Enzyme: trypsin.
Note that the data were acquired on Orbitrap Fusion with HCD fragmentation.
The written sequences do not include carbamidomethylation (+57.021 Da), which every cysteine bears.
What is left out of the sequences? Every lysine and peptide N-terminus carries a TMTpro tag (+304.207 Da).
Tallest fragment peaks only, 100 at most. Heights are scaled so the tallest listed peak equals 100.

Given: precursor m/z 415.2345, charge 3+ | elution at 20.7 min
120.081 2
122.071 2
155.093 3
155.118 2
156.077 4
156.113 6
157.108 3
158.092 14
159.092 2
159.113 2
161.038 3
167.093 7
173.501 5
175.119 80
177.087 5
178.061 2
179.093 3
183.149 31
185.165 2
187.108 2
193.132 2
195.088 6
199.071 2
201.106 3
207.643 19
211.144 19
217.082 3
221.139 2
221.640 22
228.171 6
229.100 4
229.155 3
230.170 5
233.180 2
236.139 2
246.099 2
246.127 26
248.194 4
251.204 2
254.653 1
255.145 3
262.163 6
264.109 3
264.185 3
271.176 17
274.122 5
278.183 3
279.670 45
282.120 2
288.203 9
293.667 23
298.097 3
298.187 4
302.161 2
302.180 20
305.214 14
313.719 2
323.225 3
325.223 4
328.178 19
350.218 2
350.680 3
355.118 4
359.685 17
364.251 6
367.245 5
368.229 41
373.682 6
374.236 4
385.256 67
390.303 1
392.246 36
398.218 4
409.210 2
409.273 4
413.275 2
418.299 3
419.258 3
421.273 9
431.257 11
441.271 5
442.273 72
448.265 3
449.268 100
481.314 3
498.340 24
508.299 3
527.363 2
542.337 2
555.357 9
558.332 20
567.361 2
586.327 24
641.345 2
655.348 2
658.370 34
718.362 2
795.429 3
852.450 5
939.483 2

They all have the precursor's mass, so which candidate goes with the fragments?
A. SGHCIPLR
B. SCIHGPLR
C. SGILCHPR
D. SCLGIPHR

Answer: A

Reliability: confident
Fragment annotation: 157.11 [y1-H2O], 158.09 [y1-NH3], 167.09 [internal GH-CO], 175.12 [y1], 183.15 [internal IP-CO], 193.13 [y3(2+)], 195.09 [internal GH], 211.14 [internal IP], 246.13 [internal CI-CO], 271.18 [y2-NH3], 274.12 [internal CI], 288.20 [y2], 293.67 [b3(2+)], 298.10 [internal HC], 305.21 [tag ion], 355.12 [internal GHC], 364.25 [a1], 367.25 [y3-H2O], 368.23 [y3-NH3], 373.68 [b4(2+)], 385.26 [y3], 392.25 [b1], 398.22 [y6(2+)], 421.27 [a2], 431.26 [b2-H2O], 449.27 [b2], 481.31 [y4-NH3], 498.34 [y4], 558.33 [a3], 586.33 [b3], 641.35 [y5-NH3], 658.37 [y5], 795.43 [y6], 852.45 [y7]